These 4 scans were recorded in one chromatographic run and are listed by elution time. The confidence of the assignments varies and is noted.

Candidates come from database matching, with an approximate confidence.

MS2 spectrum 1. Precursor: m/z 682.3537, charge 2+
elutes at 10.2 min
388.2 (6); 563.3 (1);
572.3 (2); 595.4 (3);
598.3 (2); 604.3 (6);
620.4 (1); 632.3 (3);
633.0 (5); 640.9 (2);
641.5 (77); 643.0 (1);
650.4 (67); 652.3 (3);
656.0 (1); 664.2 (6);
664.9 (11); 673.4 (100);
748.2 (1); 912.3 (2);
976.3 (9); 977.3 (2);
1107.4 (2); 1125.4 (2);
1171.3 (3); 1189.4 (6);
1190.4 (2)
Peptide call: (tmt)-ANGM(ox)ELDGRR
Confidence in the match: highly likely
Calculated monoisotopic mass: 1362.6877 Da | Precursor mass error: +3.8 ppm | Cleavages seen: 3 of 9
Ion assignments: y3 at 388.2, b5 at 748.2, b7 at 976.3, b9 at 1189.4, b9^2+ at 595.4, b9-18 at 1171.3, p-18^2+ at 673.4, b7 M+1 at 977.3, b9 M+1 at 1190.4

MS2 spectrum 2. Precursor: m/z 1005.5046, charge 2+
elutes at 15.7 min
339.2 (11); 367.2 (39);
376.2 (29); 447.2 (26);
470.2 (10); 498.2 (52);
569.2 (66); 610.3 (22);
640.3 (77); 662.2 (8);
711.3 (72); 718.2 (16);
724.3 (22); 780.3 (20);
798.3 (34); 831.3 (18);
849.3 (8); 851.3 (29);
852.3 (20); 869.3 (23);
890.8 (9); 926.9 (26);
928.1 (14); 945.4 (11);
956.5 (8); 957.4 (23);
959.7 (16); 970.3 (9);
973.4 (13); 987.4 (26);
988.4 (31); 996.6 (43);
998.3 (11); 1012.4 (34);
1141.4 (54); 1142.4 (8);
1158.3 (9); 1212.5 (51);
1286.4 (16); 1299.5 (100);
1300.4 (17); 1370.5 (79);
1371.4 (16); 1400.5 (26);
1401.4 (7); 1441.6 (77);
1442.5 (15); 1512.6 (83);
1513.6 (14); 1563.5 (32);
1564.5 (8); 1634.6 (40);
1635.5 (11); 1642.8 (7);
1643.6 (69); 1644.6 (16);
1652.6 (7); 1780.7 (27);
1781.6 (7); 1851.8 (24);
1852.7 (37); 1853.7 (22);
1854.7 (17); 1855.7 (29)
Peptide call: (tmt)-HMAAASAEC(cam)QNYAK(tmt)
Confidence in the match: almost certain
Calculated monoisotopic mass: 2008.9865 Da | Precursor mass error: +4.1 ppm | Cleavages seen: 13 of 13
Ion assignments: y1 at 376.2, y2 at 447.2, y3 at 610.3, y4 at 724.3, y5 at 852.3, y6 at 1012.4, y7 at 1141.4, y8 at 1212.5, y9 at 1299.5, y10 at 1370.5, y11 at 1441.6, y12 at 1512.6, y13 at 1643.6, b1 at 367.2, b2 at 498.2, b3 at 569.2, b4 at 640.3, b5 at 711.3, b6 at 798.3, b7 at 869.3, b8 at 998.3, b9 at 1158.3, b10 at 1286.4, b11 at 1400.5, b12 at 1563.5, b13 at 1634.6, b6-18 at 780.3, b7-18 at 851.3, a1 at 339.2, a2 at 470.2, p-18^2+ at 996.6, y7 M+1 at 1142.4, y9 M+1 at 1300.4, y10 M+1 at 1371.4, b11 M+1 at 1401.4, y11 M+1 at 1442.5, y12 M+1 at 1513.6, b12 M+1 at 1564.5, b13 M+1 at 1635.5, y13 M+1 at 1644.6

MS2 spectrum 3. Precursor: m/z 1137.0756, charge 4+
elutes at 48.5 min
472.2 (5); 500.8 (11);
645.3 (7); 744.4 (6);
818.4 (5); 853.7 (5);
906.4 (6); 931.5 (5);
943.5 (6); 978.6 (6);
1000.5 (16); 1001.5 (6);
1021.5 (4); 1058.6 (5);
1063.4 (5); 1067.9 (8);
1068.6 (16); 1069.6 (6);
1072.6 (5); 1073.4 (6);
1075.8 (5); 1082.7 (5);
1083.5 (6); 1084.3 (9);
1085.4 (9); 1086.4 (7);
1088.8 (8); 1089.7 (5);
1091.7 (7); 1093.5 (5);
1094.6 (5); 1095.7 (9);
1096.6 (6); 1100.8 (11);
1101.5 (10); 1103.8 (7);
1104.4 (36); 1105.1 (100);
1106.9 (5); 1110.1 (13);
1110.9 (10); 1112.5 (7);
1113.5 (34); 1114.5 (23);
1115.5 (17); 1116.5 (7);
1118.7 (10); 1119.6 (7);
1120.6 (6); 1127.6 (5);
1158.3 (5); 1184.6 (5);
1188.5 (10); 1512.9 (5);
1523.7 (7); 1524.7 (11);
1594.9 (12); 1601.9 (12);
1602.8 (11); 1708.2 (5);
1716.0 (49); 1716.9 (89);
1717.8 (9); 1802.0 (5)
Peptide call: (tmt)-AVSTGVQAGIPM(ox)PC(cam)FTTALSFYDGYRHEM(ox)LPASLIQAQR
Confidence in the match: highly likely
Calculated monoisotopic mass: 4544.2494 Da | Precursor mass error: +5.3 ppm | Cleavages seen: 9 of 38
Ion assignments: y18^2+ at 1082.7, y27^2+ at 1594.9, y29^2+ at 1716.9, y31^2+ at 1802.0, b5 at 645.3, b6 at 744.4, b8 at 943.5, b9 at 1000.5, b9^2+ at 500.8, b10 at 1113.5, b28^3+ at 1101.5, b30^3+ at 1188.5, b10-18 at 1095.7, b9 M+1 at 1001.5, b10 M+1 at 1114.5

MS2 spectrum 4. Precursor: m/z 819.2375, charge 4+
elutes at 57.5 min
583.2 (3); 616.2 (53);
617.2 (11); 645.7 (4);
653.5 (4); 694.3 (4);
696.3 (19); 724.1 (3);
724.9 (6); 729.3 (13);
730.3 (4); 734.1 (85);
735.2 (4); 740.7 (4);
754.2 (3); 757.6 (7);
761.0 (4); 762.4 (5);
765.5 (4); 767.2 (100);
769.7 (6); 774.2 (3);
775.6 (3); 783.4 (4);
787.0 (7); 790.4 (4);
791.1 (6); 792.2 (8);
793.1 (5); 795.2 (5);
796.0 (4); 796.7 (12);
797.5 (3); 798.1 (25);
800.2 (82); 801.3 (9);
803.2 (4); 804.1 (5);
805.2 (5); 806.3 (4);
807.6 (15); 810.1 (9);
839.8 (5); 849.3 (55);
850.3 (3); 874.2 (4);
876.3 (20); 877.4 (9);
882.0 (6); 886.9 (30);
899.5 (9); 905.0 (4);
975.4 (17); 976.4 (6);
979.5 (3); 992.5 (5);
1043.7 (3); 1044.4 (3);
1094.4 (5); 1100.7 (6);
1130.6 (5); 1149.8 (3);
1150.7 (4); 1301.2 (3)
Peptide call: (tmt)-K(tmt)AQLVVIAHDVDPIELVVFLPALC(cam)R
Confidence in the match: more likely than not
Ion assignments: y5 at 616.2, y6 at 729.3, y7 at 876.3, y8 at 975.4, b4 at 899.5, b14^2+ at 979.5, b15^3+ at 696.3, b16^3+ at 734.1, b18^3+ at 800.2, b19^3+ at 849.3, b20^3+ at 886.9, b17^3+ or b10^2+ at 767.2, y5 M+1 at 617.2, y6 M+1 at 730.3, y7 M+1 at 877.4, y8 M+1 at 976.4

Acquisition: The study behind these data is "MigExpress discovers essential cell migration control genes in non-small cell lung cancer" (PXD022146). The sample material stems from Homo sapiens. Urea lysis, in-solution tryptic digestion, SepPAK cleanup, TMT10plex labelling, trimodal mixed-mode fractionation into 32 fractions; DDA multi-notch MS3 on Orbitrap Fusion Lumos, 1 h gradient per fraction. Conditions of this sample: material: cultured cells (cell lysate); medium: RPMI with 10% FBS. Digestion protease: trypsin. Data were collected with CID fragmentation on Orbitrap Fusion Lumos. MS2 resolution: low (0.5 m/z tolerance).